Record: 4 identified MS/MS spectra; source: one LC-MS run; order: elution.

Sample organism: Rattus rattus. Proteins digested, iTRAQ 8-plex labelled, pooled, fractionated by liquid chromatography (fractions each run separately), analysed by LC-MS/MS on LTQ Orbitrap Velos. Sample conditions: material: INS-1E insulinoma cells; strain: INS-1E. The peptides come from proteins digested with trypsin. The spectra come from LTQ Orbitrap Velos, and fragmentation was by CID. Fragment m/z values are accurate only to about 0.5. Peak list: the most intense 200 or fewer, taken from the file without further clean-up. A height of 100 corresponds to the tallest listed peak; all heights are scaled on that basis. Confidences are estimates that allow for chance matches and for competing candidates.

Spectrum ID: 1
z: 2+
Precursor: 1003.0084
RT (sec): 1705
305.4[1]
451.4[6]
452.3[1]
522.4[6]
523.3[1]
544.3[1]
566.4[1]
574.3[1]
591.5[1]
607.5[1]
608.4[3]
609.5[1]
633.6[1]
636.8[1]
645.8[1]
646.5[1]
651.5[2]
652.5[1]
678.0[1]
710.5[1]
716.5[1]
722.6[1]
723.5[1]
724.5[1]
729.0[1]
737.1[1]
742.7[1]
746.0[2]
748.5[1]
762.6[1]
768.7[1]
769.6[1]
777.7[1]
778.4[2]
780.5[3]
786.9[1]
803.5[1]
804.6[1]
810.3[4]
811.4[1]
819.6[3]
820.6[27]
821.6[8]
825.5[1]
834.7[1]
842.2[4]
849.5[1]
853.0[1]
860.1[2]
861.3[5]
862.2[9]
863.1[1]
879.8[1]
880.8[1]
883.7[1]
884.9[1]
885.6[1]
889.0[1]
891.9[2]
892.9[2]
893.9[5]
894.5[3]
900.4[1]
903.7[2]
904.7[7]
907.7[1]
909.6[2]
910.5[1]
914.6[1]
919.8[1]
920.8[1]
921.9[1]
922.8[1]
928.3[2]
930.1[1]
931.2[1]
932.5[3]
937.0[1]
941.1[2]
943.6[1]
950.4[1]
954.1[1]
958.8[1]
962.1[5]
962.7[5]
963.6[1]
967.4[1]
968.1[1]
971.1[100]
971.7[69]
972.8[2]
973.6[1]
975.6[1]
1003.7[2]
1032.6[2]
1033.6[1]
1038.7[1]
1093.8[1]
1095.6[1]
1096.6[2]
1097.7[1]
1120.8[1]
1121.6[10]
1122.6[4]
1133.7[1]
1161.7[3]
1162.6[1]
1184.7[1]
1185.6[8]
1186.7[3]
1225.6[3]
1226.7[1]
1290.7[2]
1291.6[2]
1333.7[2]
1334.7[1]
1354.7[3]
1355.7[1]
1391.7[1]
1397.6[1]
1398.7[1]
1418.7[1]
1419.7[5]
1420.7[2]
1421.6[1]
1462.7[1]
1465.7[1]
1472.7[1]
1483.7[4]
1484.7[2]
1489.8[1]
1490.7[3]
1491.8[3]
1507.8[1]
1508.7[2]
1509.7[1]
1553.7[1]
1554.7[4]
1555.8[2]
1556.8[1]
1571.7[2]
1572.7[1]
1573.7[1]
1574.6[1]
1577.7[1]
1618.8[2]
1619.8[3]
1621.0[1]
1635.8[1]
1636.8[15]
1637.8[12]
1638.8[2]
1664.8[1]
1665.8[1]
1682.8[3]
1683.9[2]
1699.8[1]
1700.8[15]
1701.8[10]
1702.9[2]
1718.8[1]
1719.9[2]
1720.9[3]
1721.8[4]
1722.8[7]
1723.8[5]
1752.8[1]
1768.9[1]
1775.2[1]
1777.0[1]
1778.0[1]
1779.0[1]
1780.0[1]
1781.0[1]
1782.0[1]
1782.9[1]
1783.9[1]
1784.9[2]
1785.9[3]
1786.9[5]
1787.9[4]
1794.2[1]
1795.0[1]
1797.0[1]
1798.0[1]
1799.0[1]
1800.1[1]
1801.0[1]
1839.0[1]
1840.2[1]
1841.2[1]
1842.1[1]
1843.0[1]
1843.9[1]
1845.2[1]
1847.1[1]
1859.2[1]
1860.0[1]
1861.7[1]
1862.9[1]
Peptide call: [iTRAQ8plex]-FRPDM[Oxidation]EEEEAK[iTRAQ8plex] - 90%
Modifications: an iTRAQ 8-plex tag on the N-terminus, oxidation on M5 and an iTRAQ 8-plex tag on K11 | Precursor error: -3.1 ppm | Protein: Proteasome subunit beta type-7 (Psmb7, Q9JHW0) | Protein positions: 185-195 | Residues the ladder does not order: F1-R2, P3-D4, M5-E6
Fragment annotation: 451.4: y1 | 522.4: y2 | 523.3: y2 13C | 608.4: b2 | 609.5: b2 13C | 780.5: y4 | 820.6: b4 | 821.6: b4 13C | 909.6: y5 | 910.5: y5 13C | 1096.6: b6 | 1097.7: b6 13C | 1185.6: y7 | 1186.7: y7 13C | 1225.6: b7 | 1226.7: b7 13C | 1354.7: b8 | 1355.7: b8 13C | 1483.7: b9 | 1484.7: b9 13C | 1554.7: b10 | 1555.8: b10 13C

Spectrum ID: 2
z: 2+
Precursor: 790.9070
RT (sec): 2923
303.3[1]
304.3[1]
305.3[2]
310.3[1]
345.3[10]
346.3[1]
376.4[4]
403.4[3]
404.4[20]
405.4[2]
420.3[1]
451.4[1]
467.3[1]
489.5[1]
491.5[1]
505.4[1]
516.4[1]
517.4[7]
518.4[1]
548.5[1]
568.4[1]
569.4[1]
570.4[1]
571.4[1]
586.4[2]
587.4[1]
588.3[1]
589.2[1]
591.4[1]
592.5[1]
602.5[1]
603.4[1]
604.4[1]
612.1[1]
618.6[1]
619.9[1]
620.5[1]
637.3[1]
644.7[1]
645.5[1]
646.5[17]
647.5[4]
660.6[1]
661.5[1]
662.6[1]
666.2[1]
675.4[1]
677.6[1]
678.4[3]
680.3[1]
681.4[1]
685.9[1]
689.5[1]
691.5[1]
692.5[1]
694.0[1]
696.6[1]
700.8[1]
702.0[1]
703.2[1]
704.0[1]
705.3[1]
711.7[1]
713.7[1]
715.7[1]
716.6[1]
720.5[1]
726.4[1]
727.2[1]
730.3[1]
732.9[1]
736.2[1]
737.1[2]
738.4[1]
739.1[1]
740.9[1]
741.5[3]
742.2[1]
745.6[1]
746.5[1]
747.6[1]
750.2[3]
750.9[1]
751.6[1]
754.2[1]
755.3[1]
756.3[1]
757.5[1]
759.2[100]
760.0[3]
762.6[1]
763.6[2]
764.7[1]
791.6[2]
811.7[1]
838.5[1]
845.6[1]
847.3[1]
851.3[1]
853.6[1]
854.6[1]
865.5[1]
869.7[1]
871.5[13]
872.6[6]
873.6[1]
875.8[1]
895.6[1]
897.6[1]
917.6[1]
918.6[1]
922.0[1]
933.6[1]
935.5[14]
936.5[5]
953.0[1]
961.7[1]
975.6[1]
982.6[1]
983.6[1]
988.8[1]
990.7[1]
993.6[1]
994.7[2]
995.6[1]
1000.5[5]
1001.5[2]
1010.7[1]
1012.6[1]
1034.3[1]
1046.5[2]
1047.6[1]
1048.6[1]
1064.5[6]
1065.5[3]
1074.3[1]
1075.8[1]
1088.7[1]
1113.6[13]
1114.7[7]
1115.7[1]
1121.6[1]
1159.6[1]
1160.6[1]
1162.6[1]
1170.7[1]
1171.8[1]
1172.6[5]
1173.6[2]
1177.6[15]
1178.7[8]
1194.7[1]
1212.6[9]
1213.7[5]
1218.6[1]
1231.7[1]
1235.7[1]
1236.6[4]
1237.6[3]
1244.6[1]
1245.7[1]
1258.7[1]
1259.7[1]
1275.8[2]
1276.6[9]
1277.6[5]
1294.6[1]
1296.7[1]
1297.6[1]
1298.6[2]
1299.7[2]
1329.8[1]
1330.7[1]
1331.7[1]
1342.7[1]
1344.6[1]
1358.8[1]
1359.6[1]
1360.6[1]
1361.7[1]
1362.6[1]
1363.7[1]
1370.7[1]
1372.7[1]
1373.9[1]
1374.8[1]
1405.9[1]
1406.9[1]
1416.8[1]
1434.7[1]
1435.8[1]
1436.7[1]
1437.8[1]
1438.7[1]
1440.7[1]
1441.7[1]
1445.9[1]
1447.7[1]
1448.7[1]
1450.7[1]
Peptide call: [iTRAQ8plex]-VIEPM[Oxidation]AC[Carbamidomethyl]DGLR - 99%
Modifications: an iTRAQ 8-plex tag on the N-terminus, oxidation on M5 and carbamidomethylation on C7 | Precursor error: -0.7 ppm | Protein: Plasma membrane calcium-transporting ATPase 2 (Atp2b2, P11506) | Protein positions: 660-670 | Residues the ladder does not order: P4-D8, G9-R11
Fragment annotation: 345.3: y3 | 376.4: a1 | 404.4: b1 | 405.4: b1 13C | 517.4: b2 | 518.4: b2 13C | 646.5: b3 | 647.5: b3 13C | 935.5: y8 | 936.5: y8 13C | 1064.5: y9 | 1065.5: y9 13C | 1177.6: y10 | 1178.7: y10 13C | 1236.6: b8 | 1237.6: b8 13C | 1276.6: b9-NH3 | 1277.6: b9-NH3 13C

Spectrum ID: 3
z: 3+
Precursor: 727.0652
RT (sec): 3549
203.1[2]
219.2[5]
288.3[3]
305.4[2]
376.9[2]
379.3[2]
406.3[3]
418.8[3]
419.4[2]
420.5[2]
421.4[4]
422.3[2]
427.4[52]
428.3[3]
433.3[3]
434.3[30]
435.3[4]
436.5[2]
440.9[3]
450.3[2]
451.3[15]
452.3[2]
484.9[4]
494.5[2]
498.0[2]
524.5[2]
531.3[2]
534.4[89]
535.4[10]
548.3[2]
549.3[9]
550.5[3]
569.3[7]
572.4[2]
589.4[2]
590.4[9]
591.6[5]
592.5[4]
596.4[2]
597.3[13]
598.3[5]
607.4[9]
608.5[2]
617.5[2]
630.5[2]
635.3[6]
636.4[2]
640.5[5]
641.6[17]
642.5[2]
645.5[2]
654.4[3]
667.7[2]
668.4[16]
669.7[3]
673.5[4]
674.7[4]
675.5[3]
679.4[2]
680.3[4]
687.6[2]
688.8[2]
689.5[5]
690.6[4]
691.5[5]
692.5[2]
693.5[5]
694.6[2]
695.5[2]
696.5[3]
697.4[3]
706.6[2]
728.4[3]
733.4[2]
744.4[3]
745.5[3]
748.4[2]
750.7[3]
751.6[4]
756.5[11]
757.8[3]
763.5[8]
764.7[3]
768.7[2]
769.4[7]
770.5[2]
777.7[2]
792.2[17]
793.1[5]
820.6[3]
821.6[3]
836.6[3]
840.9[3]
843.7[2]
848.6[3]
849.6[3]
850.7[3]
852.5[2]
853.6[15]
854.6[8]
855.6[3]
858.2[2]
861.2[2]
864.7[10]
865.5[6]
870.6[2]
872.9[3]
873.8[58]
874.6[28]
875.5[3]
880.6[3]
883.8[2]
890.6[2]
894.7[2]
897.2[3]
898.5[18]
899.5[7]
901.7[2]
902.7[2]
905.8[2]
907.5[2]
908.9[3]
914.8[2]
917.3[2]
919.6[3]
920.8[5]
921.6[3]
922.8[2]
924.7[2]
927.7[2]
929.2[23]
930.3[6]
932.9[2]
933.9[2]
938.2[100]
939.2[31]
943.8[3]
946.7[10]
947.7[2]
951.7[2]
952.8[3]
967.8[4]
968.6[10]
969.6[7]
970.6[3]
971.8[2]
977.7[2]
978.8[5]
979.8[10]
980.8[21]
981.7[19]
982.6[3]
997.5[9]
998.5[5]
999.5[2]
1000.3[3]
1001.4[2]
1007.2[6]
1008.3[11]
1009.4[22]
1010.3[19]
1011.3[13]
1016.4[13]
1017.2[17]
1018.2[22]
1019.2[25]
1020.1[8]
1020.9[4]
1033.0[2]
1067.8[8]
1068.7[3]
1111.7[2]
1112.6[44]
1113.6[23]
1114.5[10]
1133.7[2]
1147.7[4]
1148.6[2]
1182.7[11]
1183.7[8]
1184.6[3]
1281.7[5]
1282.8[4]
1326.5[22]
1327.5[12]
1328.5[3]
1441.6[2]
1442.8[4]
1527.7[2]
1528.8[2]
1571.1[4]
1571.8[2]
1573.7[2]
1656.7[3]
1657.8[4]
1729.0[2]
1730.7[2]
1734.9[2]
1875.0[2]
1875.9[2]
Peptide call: [iTRAQ8plex]-EYATEVDVDFVRK[iTRAQ8plex] - 99%
Modifications: an iTRAQ 8-plex tag on the N-terminus and an iTRAQ 8-plex tag on K13 | Precursor error: -2.0 ppm | Residues the ladder does not order: F10-V11
Fragment annotation: 406.3: a1 | 427.4: y4²⁺ | 433.3: y1-H2O | 434.3: b1 | 435.3: b1 13C | 451.3: y1 | 452.3: y1 13C | 534.4: y6²⁺ | 569.3: a2 | 590.4: y2-NH3 | 597.3: b2 | 598.3: b2 13C | 607.4: y2 | 608.5: y2 13C | 641.6: y8²⁺ | 668.4: b3 | 689.5: y3-NH3 | 756.5: y10²⁺ | 769.4: b4 | 770.5: b4 13C | 792.2: y11²⁺ | 853.6: y4 | 854.6: y4 13C | 864.7: y12-H2O²⁺ or b12²⁺ | 873.8: y12²⁺ | 898.5: b5 | 899.5: b5 13C | 968.6: y5 | 969.6: y5 13C | 997.5: b6 | 998.5: b6 13C | 1067.8: y6 | 1068.7: y6 13C | 1112.6: b7 | 1113.6: b7 13C | 1182.7: y7 | 1183.7: y7 13C | 1281.7: y8 | 1282.8: y8 13C | 1326.5: b9 | 1327.5: b9 13C

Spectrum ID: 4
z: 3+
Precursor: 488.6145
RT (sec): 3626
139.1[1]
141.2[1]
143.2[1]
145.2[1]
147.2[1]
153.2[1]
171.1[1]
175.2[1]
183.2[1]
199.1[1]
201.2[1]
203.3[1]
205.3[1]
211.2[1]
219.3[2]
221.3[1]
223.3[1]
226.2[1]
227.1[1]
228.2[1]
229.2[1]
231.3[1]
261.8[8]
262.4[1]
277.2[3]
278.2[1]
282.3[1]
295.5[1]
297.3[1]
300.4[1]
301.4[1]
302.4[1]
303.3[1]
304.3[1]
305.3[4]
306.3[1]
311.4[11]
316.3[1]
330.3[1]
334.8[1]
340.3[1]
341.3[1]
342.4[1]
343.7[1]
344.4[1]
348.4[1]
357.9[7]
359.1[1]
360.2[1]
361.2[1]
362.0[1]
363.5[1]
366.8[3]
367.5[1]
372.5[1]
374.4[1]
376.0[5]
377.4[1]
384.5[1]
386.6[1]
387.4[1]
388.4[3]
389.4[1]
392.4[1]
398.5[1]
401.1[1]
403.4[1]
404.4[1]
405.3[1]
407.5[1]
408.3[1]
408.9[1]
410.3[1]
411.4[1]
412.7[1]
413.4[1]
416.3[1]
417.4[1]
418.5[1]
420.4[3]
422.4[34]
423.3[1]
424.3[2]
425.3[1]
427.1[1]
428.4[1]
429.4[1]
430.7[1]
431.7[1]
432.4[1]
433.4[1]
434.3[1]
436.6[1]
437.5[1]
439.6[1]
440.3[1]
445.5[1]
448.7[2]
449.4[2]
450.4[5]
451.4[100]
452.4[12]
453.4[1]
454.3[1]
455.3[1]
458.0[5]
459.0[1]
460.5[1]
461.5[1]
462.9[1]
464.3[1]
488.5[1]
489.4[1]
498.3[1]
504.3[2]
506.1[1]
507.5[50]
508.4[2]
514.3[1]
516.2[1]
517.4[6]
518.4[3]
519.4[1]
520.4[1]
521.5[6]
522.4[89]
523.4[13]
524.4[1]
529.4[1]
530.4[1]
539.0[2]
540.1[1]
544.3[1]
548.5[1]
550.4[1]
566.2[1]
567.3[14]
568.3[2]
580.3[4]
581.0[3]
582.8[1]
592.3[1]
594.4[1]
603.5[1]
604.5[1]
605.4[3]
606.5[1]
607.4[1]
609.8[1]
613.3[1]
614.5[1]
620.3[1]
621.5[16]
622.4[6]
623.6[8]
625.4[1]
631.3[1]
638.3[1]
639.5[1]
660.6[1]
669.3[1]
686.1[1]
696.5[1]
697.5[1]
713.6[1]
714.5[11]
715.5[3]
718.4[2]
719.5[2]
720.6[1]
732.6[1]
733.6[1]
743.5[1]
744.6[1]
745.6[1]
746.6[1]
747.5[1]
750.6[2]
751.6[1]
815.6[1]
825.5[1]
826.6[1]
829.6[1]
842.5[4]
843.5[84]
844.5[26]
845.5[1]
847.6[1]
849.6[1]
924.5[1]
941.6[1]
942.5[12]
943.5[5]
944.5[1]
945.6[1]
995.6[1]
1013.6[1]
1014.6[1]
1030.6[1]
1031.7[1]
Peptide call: [iTRAQ8plex]-DFFEVAK[iTRAQ8plex] - 99%
Modifications: an iTRAQ 8-plex tag on the N-terminus and an iTRAQ 8-plex tag on K7 | Precursor error: -4.4 ppm | Residues the ladder does not order: none
Fragment annotation: 261.8: y2²⁺ | 311.4: y3²⁺ | 366.8: y4-H2O²⁺ | 376.0: y4²⁺ | 420.4: b1 | 422.4: b4²⁺ | 451.4: y1 | 452.4: y1 13C | 507.5: b6²⁺ | 522.4: y2 | 523.4: y2 13C | 567.3: b2 | 568.3: b2 13C | 621.5: y3 | 622.4: y3 13C | 714.5: b3 | 715.5: b3 13C | 750.6: y4 | 751.6: y4 13C | 843.5: b4 | 844.5: b4 13C | 942.5: b5 | 943.5: b5 13C